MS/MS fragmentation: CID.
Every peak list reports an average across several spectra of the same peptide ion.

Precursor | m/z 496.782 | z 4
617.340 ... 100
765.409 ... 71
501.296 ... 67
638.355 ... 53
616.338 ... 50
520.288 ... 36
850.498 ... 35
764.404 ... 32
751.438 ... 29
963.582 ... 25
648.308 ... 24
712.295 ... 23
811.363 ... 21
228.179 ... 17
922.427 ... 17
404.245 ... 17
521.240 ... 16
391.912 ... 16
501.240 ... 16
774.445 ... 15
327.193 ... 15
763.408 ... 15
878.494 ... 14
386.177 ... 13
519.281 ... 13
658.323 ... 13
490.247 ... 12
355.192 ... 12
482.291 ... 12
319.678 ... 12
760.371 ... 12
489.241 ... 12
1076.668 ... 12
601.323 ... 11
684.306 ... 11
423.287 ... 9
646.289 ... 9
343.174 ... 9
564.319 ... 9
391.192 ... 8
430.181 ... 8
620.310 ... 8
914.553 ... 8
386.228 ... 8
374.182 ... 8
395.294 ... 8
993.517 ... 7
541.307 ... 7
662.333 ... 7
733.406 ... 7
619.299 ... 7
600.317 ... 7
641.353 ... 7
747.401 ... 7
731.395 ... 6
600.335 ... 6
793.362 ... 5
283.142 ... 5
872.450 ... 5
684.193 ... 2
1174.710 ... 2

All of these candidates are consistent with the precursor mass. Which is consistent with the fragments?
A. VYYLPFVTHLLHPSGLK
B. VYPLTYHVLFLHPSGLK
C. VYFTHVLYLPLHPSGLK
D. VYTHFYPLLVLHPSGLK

Final answer: D, VYTHFYPLLVLHPSGLK.

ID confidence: 99%
Interpreted peaks: 319.678 (y6^2), 355.192 (internal-PSGL), 386.177 (internal-THF), 386.228 (y4-H2O), 391.912 (y11^3), 404.245 (y4), 423.287 (internal-PLLV), 482.291 (y9^2), 501.240 (b4), 501.296 (y5), 617.340 (b10^2), 620.310 (a5), 638.355 (y6), 648.308 (b5), 733.406 (b12-H2O^2), 751.438 (y7), 793.362 (b6-H2O), 811.363 (b6), 850.498 (y8), 963.582 (y9), 1076.668 (y10)